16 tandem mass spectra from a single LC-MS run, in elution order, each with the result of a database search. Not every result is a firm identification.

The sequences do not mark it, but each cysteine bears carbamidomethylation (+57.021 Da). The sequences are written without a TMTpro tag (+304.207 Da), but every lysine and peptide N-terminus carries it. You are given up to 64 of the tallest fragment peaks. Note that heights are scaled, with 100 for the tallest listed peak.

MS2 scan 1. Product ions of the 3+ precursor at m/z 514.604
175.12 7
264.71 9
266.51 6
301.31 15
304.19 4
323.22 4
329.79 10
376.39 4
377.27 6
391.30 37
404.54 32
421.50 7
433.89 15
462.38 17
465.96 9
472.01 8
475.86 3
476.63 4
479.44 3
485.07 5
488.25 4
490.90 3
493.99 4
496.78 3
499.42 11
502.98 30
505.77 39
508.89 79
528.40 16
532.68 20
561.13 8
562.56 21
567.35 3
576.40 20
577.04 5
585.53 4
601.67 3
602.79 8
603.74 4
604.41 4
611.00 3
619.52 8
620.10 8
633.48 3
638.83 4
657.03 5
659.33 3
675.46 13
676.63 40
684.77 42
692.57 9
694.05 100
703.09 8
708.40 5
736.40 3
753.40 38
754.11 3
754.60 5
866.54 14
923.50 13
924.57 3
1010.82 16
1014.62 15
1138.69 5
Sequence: VQSGLD[Dehydrated]AGHSER
Match confidence: high, 85%
Also possible: none in contention
Bond coverage: 10 of 11
Observed mass: 1540.790 Da
Peak assignments: 175.12: y_1, 264.71: y_4^2+, 304.19: y_2, 376.39: a_1, 377.27: y_7^2+, 391.30: y_3, 404.54: b_1, 433.89: y_8^2+, 462.38: y_9^2+, 479.44: b_7^2+, 505.77: y_10^2+, 508.89: prec-H2O^3+, 528.40: y_4, 532.68: b_2, 576.40: b_9^2+, 585.53: y_5, 619.52: b_3, 620.10: b_10^2+, 675.46: b_11-H2O^2+, 676.63: b_4, 684.77: b_11^2+, 753.40: y_7, 866.54: y_8, 923.50: y_9, 924.57: y_9 isotope, 1010.82: y_10, 1014.62: b_8, 1138.69: y_11

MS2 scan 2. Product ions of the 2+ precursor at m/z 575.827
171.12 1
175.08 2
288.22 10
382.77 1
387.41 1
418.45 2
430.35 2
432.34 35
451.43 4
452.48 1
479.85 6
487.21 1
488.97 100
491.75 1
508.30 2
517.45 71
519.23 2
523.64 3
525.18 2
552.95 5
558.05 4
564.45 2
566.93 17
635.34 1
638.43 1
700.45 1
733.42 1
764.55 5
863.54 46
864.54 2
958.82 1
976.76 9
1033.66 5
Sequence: LGCEVLGV
Match confidence: very high, 99%
Also possible: none in contention
Bond coverage: 5 of 7
Observed mass: 1149.639 Da
Peak assignments: 288.22: y_3, 418.45: b_1, 566.93: prec-H2O^2+, 764.55: b_4, 863.54: b_5, 864.54: b_5 isotope, 976.76: b_6, 1033.66: b_7

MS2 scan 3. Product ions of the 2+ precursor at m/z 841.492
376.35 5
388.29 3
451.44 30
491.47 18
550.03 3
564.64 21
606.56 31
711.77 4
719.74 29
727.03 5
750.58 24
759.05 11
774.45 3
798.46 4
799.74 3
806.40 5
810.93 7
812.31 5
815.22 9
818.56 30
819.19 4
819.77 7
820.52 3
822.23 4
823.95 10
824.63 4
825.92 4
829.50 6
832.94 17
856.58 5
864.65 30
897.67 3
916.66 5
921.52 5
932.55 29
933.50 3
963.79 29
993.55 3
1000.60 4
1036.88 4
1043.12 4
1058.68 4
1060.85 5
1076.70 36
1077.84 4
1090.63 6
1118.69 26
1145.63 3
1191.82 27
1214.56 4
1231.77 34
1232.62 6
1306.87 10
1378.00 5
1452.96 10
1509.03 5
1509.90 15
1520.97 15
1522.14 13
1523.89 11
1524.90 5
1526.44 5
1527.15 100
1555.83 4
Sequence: ADDIVNWLK
Match confidence: very high, 99%
Also possible: none in contention
Bond coverage: 8 of 8
Observed mass: 1680.969 Da
Peak assignments: 376.35: b_1, 451.44: y_1, 491.47: b_2, 564.64: y_2, 606.56: b_3, 750.58: y_3, 818.56: b_5, 832.94: prec-H2O^2+, 864.65: y_4, 932.55: b_6, 933.50: b_6 isotope, 963.79: y_5, 1076.70: y_6, 1077.84: y_6 isotope, 1118.69: b_7, 1191.82: y_7, 1231.77: b_8, 1232.62: b_8 isotope, 1306.87: y_8

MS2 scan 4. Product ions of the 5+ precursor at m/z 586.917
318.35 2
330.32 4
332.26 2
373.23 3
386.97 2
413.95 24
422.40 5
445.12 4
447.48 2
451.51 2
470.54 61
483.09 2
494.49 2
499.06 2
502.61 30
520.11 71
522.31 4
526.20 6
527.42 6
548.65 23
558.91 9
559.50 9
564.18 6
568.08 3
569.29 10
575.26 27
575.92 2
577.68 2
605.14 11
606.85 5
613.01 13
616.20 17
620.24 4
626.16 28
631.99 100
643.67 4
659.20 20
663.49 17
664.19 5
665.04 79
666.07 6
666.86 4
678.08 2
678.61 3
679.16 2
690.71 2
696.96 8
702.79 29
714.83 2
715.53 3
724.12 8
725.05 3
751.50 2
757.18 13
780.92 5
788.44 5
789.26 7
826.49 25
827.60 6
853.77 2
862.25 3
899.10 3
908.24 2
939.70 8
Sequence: ASEAYLVGLFEDTNLCAIHAK
Match confidence: very high, 99%
Also possible: none in contention
Bond coverage: 13 of 20
Observed mass: 2929.549 Da
Peak assignments: 451.51: y_1, 470.54: b_6^2+, 502.61: y_6^2+, 520.11: b_7^2+ or y_11-H2O^3+, 522.31: y_2, 548.65: b_8^2+, 558.91: y_7^2+, 575.26: y_12^3+, 605.14: b_9^2+, 613.01: y_13^3+, 616.20: y_8^2+, 631.99: y_14^3+, 663.49: b_4, 665.04: y_15^3+, 702.79: y_16^3+, 724.12: y_10^2+, 757.18: y_17^3+, 788.44: y_11^2+, 826.49: b_5, 827.60: b_5 isotope, 862.25: y_12^2+, 939.70: b_6

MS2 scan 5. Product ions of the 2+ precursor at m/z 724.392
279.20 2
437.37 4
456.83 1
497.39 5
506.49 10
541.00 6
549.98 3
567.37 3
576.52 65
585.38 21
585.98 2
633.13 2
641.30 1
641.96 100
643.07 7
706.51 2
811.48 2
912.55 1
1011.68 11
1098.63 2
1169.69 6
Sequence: GSSFQTVSALF
Match confidence: high, 90%
Also possible: none in contention
Bond coverage: 4 of 10
Observed mass: 1446.769 Da
Peak assignments: 279.20: y_2, 437.37: y_4, 811.48: b_5, 1011.68: b_7, 1098.63: b_8, 1169.69: b_9

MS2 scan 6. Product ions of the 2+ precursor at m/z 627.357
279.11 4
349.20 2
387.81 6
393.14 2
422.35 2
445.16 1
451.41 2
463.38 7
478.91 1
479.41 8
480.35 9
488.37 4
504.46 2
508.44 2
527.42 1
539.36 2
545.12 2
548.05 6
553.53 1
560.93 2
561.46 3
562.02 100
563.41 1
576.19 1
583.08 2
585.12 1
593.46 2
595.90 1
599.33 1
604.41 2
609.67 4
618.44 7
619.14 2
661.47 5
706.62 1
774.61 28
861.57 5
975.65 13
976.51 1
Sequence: GGELISNFI
Match confidence: very high, 99%
Also possible: none in contention
Bond coverage: 4 of 8
Observed mass: 1252.699 Da
Peak assignments: 279.11: y_2, 463.38: y_4-NH3, 480.35: y_4, 618.44: prec-H2O^2+, 661.47: b_4, 774.61: b_5, 861.57: b_6, 975.65: b_7, 976.51: b_7 isotope

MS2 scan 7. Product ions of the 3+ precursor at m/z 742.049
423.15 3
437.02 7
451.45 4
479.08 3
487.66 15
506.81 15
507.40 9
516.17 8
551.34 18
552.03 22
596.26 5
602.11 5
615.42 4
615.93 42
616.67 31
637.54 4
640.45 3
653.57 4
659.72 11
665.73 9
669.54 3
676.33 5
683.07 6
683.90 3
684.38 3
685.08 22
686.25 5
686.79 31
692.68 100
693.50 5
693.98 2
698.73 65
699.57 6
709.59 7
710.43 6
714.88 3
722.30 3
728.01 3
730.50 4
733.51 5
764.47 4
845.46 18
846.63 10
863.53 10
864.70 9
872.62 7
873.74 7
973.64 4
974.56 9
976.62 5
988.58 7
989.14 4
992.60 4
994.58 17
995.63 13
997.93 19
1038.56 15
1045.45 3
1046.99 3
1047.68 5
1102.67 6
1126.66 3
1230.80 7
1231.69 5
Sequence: YQLYTGAEPTTSEFTVL
Match confidence: high, 90%
Also possible: none in contention
Bond coverage: 5 of 16
Observed mass: 2223.125 Da
Peak assignments: 487.66: b_5^2+, 615.93: b_8^2+, 709.59: b_3, 872.62: b_4, 973.64: b_5, 994.58: y_9, 995.63: y_9 isotope, 997.93: b_15^2+, 1230.80: b_8, 1231.69: b_8 isotope

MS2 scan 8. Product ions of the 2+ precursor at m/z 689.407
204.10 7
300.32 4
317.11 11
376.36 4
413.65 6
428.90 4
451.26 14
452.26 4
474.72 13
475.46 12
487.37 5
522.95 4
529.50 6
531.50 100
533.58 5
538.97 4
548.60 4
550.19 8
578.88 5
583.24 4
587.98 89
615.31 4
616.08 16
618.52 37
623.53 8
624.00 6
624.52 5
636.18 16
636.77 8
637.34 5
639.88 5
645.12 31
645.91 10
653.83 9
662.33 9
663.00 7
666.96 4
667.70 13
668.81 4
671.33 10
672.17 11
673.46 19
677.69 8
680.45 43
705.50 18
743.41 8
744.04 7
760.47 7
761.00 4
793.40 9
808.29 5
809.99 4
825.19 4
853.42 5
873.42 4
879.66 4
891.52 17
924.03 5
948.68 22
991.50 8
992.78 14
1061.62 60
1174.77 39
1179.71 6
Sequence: SLISWGIINA
Match confidence: very high, 99%
Also possible: none in contention
Bond coverage: 6 of 9
Observed mass: 1376.799 Da
Peak assignments: 204.10: y_2, 300.32: y_3-NH3, 317.11: y_3, 618.52: b_3, 673.46: y_6, 677.69: a_4, 680.45: prec-H2O^2+, 705.50: b_4, 743.41: y_7-NH3, 760.47: y_7, 891.52: b_5, 948.68: b_6, 1061.62: b_7, 1174.77: b_8

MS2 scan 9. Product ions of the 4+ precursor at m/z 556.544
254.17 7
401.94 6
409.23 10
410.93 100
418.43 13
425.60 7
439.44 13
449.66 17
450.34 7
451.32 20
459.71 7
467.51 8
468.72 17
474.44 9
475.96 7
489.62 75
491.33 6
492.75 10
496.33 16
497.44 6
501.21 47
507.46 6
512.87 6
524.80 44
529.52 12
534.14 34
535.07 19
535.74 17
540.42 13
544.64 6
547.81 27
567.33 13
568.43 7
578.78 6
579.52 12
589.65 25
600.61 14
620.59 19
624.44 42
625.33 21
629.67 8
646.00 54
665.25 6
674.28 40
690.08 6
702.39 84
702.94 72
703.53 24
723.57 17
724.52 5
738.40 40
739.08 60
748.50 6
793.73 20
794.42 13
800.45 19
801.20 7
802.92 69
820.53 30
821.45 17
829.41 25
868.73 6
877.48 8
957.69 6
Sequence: no reliable match
Observed mass: 2222.147 Da

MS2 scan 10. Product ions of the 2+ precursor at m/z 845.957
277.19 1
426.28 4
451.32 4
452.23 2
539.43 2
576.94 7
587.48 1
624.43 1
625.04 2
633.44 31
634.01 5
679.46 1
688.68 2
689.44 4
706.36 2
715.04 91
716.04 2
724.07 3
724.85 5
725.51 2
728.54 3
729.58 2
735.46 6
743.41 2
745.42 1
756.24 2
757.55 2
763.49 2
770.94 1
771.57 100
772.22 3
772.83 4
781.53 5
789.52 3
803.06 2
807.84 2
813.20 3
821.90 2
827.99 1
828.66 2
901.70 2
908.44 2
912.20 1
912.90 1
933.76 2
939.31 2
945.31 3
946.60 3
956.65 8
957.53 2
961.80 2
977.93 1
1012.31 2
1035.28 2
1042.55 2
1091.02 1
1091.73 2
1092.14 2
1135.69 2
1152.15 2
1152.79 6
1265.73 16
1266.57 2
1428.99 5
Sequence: SSSIYNPVIYIM
Match confidence: moderate, 80%
Also possible: none in contention
Observed mass: 1689.899 Da
Peak assignments: 426.28: y_3, 451.32: a_2, 735.46: y_6, 956.65: b_6, 957.53: b_6 isotope, 1152.79: b_8, 1265.73: b_9, 1266.57: b_9 isotope, 1428.99: b_10

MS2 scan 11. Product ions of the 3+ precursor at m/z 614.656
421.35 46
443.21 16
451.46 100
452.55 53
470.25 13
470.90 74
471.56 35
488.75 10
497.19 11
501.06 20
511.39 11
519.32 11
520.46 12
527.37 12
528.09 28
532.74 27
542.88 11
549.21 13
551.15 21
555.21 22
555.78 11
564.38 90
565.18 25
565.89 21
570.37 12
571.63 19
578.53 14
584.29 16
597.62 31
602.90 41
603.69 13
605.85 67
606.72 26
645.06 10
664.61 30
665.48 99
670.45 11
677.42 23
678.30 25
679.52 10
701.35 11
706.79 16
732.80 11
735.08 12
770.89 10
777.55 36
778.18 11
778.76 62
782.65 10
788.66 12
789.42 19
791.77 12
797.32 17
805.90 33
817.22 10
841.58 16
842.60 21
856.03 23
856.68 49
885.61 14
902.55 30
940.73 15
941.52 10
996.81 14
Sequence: VCNYVNWIQQTI
Match confidence: moderate, 75%
Also possible: none in contention
Observed mass: 1840.946 Da
Peak assignments: 528.09: b_6^2+, 564.38: b_2, 677.42: b_8^2+, 678.30: b_3, 805.90: b_10^2+, 841.58: b_4, 856.03: b_11^2+, 902.55: y_7

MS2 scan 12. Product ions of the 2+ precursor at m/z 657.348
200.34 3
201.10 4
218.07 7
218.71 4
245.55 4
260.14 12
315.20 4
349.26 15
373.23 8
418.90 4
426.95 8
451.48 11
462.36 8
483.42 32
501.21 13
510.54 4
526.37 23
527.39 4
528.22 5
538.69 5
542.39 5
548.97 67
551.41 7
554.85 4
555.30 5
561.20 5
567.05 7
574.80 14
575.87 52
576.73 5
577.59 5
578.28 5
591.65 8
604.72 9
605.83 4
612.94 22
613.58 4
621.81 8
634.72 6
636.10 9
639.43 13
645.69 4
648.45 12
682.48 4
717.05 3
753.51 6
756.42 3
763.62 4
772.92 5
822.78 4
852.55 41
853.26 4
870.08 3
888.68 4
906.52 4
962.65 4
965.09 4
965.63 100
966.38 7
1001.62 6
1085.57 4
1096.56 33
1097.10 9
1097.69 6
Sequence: WDFVIMQA
Match confidence: very high, 98%
Also possible: none in contention
Bond coverage: 4 of 7
Observed mass: 1312.681 Da
Peak assignments: 201.10: y_2-NH3, 218.07: y_2, 349.26: y_3, 462.36: y_4, 648.45: prec-H2O^2+, 753.51: b_3, 852.55: b_4, 965.63: b_5, 1096.56: b_6

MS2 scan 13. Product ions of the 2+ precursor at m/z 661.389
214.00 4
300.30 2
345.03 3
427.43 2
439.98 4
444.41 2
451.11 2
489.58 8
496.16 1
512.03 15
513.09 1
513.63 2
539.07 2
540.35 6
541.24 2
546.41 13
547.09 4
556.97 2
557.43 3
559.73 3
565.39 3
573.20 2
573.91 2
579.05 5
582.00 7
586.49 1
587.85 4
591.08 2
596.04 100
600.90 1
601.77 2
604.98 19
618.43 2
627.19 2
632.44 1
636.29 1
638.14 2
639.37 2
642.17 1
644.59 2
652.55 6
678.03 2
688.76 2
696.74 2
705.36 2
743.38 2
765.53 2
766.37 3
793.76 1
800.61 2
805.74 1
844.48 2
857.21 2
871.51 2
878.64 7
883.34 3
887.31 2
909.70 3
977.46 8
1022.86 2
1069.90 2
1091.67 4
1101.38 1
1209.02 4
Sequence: VTEMLVNVL
Match confidence: high, 85%
Also possible: none in contention
Bond coverage: 4 of 8
Observed mass: 1320.763 Da
Peak assignments: 444.41: y_4, 540.35: y_5-NH3, 541.24: y_5-NH3 isotope, 557.43: y_5, 652.55: prec-H2O^2+, 765.53: b_4, 878.64: b_5, 977.46: b_6, 1091.67: b_7

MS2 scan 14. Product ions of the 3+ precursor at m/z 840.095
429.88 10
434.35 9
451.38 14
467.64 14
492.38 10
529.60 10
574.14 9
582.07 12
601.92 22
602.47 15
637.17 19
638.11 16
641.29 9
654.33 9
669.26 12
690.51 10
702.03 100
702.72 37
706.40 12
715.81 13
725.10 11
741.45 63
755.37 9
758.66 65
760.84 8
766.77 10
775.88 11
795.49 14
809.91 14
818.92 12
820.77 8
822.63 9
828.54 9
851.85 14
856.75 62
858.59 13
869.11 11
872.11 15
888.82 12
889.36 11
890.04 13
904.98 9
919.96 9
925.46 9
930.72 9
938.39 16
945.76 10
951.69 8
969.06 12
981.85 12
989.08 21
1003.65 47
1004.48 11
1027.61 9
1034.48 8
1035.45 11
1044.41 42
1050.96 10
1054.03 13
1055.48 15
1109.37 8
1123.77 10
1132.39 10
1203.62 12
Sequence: EETYEVFAELFDPVIQER
Match confidence: high, 90%
Also possible: none in contention
Bond coverage: 7 of 17
Observed mass: 2517.263 Da
Peak assignments: 434.35: b_1, 702.03: b_9^2+, 741.45: y_6, 758.66: b_10^2+, 856.75: y_7, 1003.65: y_8, 1004.48: y_8 isotope, 1044.41: b_15^2+, 1055.48: b_6

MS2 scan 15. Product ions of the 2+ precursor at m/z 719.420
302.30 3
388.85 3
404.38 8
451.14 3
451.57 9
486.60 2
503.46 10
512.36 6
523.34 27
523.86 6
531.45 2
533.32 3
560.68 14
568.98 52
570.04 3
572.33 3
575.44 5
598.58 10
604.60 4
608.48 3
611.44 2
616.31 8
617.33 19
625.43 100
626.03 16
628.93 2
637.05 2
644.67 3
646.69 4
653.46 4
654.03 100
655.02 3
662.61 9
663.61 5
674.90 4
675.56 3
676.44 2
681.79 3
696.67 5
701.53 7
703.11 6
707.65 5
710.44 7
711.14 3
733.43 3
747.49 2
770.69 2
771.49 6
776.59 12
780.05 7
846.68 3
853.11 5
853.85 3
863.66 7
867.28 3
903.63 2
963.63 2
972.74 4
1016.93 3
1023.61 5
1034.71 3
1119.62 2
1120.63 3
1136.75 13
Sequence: VSTALSCLLGL
Match confidence: high, 90%
Also possible: none in contention
Bond coverage: 5 of 10
Observed mass: 1436.825 Da
Peak assignments: 302.30: y_3, 404.38: b_1, 575.44: y_5, 662.61: y_6, 776.59: b_5, 863.66: b_6, 1023.61: b_7, 1034.71: y_10, 1136.75: b_8

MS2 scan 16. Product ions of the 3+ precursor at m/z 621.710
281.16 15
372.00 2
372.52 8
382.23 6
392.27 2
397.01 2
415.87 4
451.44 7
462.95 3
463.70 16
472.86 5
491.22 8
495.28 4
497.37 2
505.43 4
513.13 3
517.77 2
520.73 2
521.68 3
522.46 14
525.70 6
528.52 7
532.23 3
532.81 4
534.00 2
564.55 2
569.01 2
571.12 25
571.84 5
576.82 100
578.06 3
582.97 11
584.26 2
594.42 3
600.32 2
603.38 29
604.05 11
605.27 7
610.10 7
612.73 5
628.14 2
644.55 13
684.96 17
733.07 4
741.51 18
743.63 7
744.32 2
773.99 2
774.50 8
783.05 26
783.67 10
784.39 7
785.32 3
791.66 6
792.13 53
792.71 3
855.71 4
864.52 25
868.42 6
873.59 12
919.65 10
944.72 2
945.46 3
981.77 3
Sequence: LLIVSNPVDILTYV
Match confidence: high, 90%
Also possible: none in contention
Bond coverage: 8 of 13
Observed mass: 1862.108 Da
Peak assignments: 281.16: y_2, 382.23: y_3, 495.28: y_4, 571.12: b_8^2+, 644.55: b_3, 684.96: b_10^2+, 741.51: b_11^2+, 743.63: b_4, 783.05: b_12-H2O^2+, 792.13: b_12^2+, 864.52: b_13-H2O^2+, 873.59: b_13^2+, 919.65: y_8, 944.72: b_6

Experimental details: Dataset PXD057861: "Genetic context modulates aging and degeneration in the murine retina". Source organism: Mus musculus. The sample: material: retina; mixed conditions: nine mouse strains at 4, 12 and 18 months, both sexes, plus pooled carrier channel. Digestion was done with trypsin. Fragmentation was carried out by CID, with Orbitrap Eclipse as the instrument. Fragments were measured at unit resolution, so match them within 0.5 m/z.